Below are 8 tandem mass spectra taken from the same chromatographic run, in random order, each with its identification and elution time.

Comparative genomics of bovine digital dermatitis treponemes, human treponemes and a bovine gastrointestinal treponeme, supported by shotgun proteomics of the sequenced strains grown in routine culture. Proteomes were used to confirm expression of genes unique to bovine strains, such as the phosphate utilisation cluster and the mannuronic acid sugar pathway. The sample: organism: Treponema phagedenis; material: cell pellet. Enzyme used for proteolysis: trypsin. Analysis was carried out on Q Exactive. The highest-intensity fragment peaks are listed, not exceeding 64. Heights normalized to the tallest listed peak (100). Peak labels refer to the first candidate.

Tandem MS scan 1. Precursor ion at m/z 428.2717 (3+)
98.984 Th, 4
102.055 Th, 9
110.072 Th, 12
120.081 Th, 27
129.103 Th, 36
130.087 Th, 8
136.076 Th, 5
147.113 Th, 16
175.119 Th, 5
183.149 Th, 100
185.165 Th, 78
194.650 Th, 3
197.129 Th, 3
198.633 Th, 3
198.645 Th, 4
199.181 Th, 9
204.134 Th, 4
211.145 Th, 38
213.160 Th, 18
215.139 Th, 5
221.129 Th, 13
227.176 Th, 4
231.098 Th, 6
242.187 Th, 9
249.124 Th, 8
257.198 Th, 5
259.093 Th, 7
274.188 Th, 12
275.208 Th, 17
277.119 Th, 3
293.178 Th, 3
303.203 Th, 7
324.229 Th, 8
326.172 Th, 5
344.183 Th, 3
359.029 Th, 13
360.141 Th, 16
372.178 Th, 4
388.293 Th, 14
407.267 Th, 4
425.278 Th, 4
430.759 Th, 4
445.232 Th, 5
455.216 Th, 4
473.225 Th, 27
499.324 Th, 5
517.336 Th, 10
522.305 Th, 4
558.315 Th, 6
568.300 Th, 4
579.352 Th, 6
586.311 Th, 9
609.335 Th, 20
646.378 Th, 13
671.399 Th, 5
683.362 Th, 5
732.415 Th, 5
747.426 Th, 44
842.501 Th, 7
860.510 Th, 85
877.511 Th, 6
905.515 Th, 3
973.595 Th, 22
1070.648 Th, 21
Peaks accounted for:
ion	m/z
immonium E	102.055
y(1)-H2O	129.103
y(1)-NH3	130.087
y(1)	147.113
int LP-CO	183.149
a(2)	185.165
y(3)²⁺	194.650
int LT-H2O	197.129
int IL-CO	199.181
int LP	211.145
b(2)	213.160
int LT	215.139
int IL	227.176
int TE	231.098
int IK	242.187
y(2)-H2O	257.198
int EE	259.093
y(2)	275.208
int LPI	324.229
int LTE-H2O	326.172
int LTE	344.183
int TEE	360.141
int EEI	372.178
y(3)	388.293
int PILT	425.278
y(7)²⁺	430.759
int LTEE	473.225
y(4)-H2O	499.324
y(4)	517.336
y(5)	646.378
int PILTEE	683.362
y(6)	747.426
y(7)-H2O	842.501
y(7)	860.510
b(8)-H2O	877.511
y(8)	973.595
y(9)	1070.648
Likeliest peptide: VLPILTEEIKK
How sure: almost certain, 99%
Elution time: 47.0 minutes

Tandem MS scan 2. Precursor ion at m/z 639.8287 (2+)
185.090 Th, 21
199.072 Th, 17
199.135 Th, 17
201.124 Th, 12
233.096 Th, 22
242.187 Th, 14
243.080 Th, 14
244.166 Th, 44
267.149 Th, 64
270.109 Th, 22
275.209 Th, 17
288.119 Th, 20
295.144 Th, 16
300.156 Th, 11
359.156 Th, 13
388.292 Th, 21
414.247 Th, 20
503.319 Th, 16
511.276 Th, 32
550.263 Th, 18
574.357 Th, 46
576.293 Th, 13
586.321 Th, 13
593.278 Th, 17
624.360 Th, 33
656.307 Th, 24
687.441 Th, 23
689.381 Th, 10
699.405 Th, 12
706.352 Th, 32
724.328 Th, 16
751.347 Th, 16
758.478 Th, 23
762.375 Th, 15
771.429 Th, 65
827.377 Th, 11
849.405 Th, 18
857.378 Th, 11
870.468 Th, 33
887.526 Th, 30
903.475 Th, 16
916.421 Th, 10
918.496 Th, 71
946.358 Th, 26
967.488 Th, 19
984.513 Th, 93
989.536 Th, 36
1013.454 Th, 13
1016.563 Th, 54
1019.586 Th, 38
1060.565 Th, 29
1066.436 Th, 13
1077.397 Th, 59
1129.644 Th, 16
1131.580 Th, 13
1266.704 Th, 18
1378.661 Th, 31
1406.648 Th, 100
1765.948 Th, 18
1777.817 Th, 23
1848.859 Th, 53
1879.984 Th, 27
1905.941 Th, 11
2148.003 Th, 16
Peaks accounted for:
ion	m/z
y(2)	244.166
a(2)	267.149
b(2)	295.144
y(5)	586.321
y(6)	699.405
y(8)	870.468
y(9)-NH3	967.488
y(9)	984.513
y(10)	1131.580
Likeliest peptide: FFNGNLNEVPK
How sure: almost certain, 99%
Elution time: 46.1 minutes

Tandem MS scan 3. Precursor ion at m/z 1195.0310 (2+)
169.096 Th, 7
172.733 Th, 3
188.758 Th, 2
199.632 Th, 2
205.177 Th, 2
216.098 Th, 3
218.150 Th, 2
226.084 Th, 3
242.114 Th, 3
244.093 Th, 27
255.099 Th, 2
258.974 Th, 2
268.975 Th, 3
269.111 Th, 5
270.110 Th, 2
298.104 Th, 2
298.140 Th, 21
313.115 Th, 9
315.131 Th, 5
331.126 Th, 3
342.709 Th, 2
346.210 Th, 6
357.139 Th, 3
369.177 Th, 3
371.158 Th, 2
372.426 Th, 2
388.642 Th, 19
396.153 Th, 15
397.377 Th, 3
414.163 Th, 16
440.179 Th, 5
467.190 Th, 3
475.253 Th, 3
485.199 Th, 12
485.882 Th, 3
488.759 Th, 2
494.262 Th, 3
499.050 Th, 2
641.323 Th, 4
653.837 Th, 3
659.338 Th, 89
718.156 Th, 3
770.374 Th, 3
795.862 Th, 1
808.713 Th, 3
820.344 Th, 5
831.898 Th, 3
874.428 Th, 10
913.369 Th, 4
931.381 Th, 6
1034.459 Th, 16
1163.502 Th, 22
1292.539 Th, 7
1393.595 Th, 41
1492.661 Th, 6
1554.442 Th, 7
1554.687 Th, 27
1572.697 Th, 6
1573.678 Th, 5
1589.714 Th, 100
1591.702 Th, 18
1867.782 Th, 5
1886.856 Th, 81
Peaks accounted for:
ion	m/z
int AP	169.096
a(2)	216.098
y(2)	218.150
b(2)-H2O	226.084
b(2)	244.093
int PAE	298.140
b(3)-H2O	313.115
b(3)	331.126
y(4)	346.210
int APAE	369.177
int PSEG	371.158
b(4)-H2O	414.163
y(5)	475.253
b(5)-H2O	485.199
int PAEPV	494.262
y(7)-H2O	641.323
y(7)	659.338
y(8)-NH3	770.374
y(9)	874.428
y(10)	1034.459
y(11)	1163.502
y(12)	1292.539
y(13)	1393.595
y(14)	1492.661
y(15)-NH3	1572.697
y(15)	1589.714
y(18)	1886.856
Likeliest peptide: NESTAPAEPVTEEC[+57.0215]SQPSEGAAK
How sure: almost certain, 99%
Elution time: 30.7 minutes

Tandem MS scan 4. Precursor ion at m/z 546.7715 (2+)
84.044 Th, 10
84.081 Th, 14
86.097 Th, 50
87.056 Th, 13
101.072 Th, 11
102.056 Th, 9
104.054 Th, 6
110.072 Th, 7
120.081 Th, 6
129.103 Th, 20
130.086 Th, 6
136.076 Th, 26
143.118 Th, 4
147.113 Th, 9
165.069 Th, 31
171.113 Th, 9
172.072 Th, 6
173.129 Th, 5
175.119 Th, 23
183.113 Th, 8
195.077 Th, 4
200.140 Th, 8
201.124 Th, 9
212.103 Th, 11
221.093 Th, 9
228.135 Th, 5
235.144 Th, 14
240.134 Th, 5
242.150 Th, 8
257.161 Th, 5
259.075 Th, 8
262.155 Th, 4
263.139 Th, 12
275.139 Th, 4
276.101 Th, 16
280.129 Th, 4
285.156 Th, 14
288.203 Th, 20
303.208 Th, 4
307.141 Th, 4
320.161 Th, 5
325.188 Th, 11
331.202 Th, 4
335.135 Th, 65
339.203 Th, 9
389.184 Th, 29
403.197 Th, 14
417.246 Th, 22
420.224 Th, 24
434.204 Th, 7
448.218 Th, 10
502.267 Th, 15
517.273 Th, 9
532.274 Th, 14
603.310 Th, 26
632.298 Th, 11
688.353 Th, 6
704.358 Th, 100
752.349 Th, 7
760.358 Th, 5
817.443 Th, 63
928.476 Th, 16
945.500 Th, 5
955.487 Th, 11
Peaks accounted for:
ion	m/z
immonium E-H2O	84.044
immonium L/I	86.097
immonium Q	101.072
immonium E	102.056
immonium M	104.054
y(1)	175.119
b(2)-CH4SO	212.103
int QI	242.150
b(2)-NH3	259.075
b(2)	276.101
y(2)	288.203
b(3)-CH4SO	325.188
b(3)	389.184
y(3)	417.246
y(4)	532.274
y(5)	603.310
y(6)	704.358
y(7)	817.443
y(8)-NH3	928.476
y(8)	945.500
Likeliest peptide: M[+15.9949]QITADELR
How sure: almost certain, 99%
Elution time: 33.0 minutes

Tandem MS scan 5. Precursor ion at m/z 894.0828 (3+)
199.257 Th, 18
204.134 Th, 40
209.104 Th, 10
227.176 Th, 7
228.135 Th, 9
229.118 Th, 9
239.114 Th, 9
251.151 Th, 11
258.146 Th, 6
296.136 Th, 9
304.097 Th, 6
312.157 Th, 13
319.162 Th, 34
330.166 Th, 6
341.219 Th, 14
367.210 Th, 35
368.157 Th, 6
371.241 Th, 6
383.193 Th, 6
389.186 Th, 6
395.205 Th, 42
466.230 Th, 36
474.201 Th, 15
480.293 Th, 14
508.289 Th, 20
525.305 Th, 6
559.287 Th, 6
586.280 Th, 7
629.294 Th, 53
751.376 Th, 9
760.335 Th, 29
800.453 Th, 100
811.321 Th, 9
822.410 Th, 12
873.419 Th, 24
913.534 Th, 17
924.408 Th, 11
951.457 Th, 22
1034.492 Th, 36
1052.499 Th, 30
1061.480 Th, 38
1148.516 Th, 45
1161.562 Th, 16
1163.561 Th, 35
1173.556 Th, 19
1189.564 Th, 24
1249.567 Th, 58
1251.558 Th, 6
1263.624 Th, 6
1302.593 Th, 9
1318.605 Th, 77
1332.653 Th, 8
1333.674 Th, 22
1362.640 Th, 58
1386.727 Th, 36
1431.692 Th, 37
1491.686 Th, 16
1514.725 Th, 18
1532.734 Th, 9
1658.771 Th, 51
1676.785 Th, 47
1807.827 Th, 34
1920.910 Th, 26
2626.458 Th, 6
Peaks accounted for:
ion	m/z
y(2)	204.134
int AH	209.104
int IN	228.135
int TH	239.114
int HI	251.151
b(3)	258.146
int SAH	296.136
y(3)	319.162
a(4)	367.210
int ETH	368.157
int SGML	389.186
b(4)	395.205
y(4)	466.230
a(5)	480.293
b(5)	508.289
b(11)-H2O²⁺	586.280
y(5)	629.294
b(7)	751.376
y(6)	760.335
b(8)	822.410
y(7)	873.419
b(9)	951.457
b(10)-H2O	1034.492
b(10)	1052.499
y(9)	1061.480
y(10)	1148.516
a(11)	1161.562
b(11)	1189.564
y(11)	1249.567
b(12)	1318.605
y(12)	1362.640
b(13)	1431.692
y(13)	1491.686
b(14)-H2O	1514.725
b(14)	1532.734
b(16)-H2O	1658.771
b(16)	1676.785
b(17)	1807.827
b(18)	1920.910
Likeliest peptide: VSAHINEAETHELTSGMLMYFDGK
How sure: almost certain, 99%
Probably co-isolated: LDTAPDNFIPTAAAIEK/2 at m/z 893.97, with b(2) 229.118, b(3) 330.166, y(8) 800.453, y(9) 913.534, y(13) 1386.727
Elution time: 60.0 minutes

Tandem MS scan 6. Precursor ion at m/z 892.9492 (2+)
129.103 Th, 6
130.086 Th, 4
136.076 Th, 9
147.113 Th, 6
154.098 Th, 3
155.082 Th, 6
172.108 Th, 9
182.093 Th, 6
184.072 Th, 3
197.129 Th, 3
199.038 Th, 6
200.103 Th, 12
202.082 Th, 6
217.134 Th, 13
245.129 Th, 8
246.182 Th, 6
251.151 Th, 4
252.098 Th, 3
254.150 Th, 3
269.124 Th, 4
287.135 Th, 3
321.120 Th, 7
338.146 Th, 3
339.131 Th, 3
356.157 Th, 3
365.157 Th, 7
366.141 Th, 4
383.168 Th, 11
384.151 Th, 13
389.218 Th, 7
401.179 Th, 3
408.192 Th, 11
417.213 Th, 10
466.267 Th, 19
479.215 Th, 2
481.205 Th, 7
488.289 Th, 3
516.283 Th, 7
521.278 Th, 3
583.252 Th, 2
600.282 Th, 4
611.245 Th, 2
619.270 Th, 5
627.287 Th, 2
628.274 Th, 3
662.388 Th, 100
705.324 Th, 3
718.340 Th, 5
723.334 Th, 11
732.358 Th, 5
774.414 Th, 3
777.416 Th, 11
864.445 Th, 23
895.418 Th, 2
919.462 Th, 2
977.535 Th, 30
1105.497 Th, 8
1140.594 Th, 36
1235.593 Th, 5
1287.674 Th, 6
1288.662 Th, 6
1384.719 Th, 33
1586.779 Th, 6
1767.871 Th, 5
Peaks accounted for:
ion	m/z
y(1)-H2O	129.103
y(1)-NH3	130.086
immonium Y	136.076
y(1)	147.113
a(2)	172.108
b(2)-H2O	182.093
int SN-H2O	184.072
int PV	197.129
b(2)	200.103
int SN	202.082
int PF-CO	217.134
int PF	245.129
y(2)	246.182
int PVG	254.150
b(3)-H2O	269.124
b(3)	287.135
b(4)-H2O	383.168
b(4)-NH3	384.151
b(4)	401.179
int PFY	408.192
int PVGY	417.213
y(4)	466.267
int YLSD	479.215
b(5)-NH3	481.205
int PVGYV	516.283
int PFYL	521.278
b(6)-H2O	627.287
b(6)-NH3	628.274
y(6)	662.388
int PFYLSD	723.334
y(7)	777.416
y(8)	864.445
y(9)	977.535
b(10)-H2O	1105.497
y(10)	1140.594
y(11)	1287.674
y(12)	1384.719
Likeliest peptide: QASNPFYLSDPVGYVK
How sure: almost certain, 99%
Elution time: 60.8 minutes

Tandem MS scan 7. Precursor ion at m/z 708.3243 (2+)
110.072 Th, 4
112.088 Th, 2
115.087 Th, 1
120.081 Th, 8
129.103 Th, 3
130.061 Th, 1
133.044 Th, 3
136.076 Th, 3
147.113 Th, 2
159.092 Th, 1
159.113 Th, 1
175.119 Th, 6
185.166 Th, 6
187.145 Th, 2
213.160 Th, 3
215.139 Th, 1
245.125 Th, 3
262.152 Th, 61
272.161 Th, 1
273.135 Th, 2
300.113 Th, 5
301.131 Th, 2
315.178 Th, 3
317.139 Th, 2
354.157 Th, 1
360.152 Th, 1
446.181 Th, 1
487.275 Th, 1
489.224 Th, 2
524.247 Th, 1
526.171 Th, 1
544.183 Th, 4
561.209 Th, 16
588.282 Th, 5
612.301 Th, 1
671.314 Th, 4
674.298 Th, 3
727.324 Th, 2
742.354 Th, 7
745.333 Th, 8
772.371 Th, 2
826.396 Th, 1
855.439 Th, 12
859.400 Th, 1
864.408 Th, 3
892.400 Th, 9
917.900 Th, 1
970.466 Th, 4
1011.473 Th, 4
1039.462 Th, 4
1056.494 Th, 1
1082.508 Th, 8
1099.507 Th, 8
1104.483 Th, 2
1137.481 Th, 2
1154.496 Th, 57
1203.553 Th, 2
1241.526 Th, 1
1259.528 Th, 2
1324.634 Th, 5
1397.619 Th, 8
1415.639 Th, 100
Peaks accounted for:
ion	m/z
immonium R-NH3	112.088
immonium F	120.081
a(1)	133.044
y(1)	175.119
y(2)-NH3	245.125
y(2)	262.152
b(2)-NH3	300.113
b(2)	317.139
y(3)-NH3	360.152
b(3)	446.181
y(4)	524.247
b(4)-NH3	544.183
b(4)	561.209
y(5)	671.314
b(5)	674.298
b(6)-H2O	727.324
y(6)	742.354
b(6)	745.333
y(7)	855.439
a(7)	864.408
b(7)	892.400
y(8)	970.466
a(8)	1011.473
b(8)	1039.462
y(9)	1099.507
b(9)	1154.496
b(10)	1241.526
precursor	1415.639
Likeliest peptide: C[+57.0215]REDLAFFDSR
How sure: almost certain, 99%
Probably co-isolated: VIVDYVDSNYTK/2 at m/z 708.36, with y(1) 147.113, b(2) 213.160, y(5) 612.301, y(7) 826.396, y(9) 1104.483, y(10) 1203.553
Elution time: 46.1 minutes

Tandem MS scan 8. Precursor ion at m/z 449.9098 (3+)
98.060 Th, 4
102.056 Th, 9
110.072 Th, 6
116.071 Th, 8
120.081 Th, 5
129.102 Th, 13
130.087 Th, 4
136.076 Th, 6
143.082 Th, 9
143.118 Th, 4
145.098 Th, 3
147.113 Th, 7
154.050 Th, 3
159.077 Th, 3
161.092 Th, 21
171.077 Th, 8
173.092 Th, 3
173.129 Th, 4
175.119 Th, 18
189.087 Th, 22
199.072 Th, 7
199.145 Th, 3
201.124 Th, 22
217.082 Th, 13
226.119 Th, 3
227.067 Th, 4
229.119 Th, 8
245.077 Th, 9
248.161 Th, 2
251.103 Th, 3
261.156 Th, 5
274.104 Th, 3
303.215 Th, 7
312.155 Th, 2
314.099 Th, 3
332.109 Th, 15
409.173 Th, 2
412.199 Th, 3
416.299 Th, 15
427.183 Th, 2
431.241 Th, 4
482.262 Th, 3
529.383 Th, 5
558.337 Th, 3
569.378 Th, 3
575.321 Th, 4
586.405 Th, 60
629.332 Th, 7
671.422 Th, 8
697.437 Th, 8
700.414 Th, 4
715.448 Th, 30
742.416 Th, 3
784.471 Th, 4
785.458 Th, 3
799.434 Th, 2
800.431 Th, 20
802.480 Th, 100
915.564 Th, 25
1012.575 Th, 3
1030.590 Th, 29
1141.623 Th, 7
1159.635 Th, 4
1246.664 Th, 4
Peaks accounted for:
ion	m/z
immonium E	102.056
a(2)	161.092
b(2)-H2O	171.077
int LS-CO	173.129
y(1)	175.119
b(2)	189.087
int SE-H2O	199.072
int LS	201.124
int SE	217.082
int ED-H2O	227.067
int DL	229.119
int ED	245.077
int SEG	274.104
y(2)	303.215
int SED-H2O	314.099
int SED	332.109
y(3)	416.299
y(4)	529.383
y(5)-NH3	569.378
y(5)	586.405
y(6)-H2O	697.437
y(6)	715.448
y(7)-H2O	784.471
y(7)-NH3	785.458
y(7)	802.480
y(8)	915.564
y(9)-H2O	1012.575
y(9)	1030.590
y(10)-H2O	1141.623
y(10)	1159.635
y(11)	1246.664
Likeliest peptide: TSEDLSEGLLKR
How sure: almost certain, 99%
Probably co-isolated: TGIFYATK/2 at m/z 450.75, with y(1) 147.113, b(2) 159.077, y(2) 248.161, y(4) 482.262, y(5) 629.332, y(6) 742.416, y(7) 799.434
Elution time: 39.0 minutes